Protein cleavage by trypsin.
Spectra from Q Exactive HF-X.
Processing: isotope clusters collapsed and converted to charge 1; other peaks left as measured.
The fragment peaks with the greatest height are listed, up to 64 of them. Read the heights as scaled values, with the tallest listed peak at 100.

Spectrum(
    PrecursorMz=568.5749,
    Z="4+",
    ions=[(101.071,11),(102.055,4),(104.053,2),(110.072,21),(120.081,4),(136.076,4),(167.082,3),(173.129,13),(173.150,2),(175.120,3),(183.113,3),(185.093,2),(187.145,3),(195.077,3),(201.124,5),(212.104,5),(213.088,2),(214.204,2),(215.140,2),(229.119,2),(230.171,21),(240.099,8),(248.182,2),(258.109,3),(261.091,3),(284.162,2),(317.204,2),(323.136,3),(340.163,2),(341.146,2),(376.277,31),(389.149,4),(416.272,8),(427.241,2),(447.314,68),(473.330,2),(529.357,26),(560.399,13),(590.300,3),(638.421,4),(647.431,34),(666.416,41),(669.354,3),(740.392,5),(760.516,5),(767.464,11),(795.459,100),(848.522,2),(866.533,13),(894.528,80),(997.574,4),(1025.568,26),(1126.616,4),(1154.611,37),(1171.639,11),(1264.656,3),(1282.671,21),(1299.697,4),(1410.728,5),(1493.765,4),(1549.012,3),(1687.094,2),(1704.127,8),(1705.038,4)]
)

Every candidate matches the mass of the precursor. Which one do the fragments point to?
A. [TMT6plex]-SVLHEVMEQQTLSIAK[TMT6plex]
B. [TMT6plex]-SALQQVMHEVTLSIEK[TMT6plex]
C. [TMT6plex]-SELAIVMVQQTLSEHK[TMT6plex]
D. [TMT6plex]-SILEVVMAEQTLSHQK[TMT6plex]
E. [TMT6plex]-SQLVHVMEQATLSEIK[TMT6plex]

It's A: [TMT6plex]-SVLHEVMEQQTLSIAK[TMT6plex]. Matching b and y ions: 15 for A, 2 for B, 2 for C, 2 for D and 2 for E.

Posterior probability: 99%
Assigned peaks: y1 376.277, y2 447.314, y3 560.399, y4 647.431, y5 760.516, b1 317.204, b2 416.272, b3 529.357, b4 666.416, b5 795.459, b6 894.528, b7 1025.568, b8 1154.611, b9 1282.671, b10 1410.728, b9-H2O 1264.656, b11-H2O 1493.765, a4 638.421, a5 767.464, a6 866.533, a7 997.574, a8 1126.616, int(LS-CO) 173.129, int(LS-H2O) 183.113, int(TL-CO) 187.145, int(LS) 201.124, int(TL) 215.140, int(EV) 229.119, int(EQ-H2O) 240.099, int(EQ) 258.109, int(ME) 261.091, int(MEQ) 389.149, immonium Q 101.071, immonium E 102.055, immonium M 104.053, immonium H 110.072, cleaved tag 230.171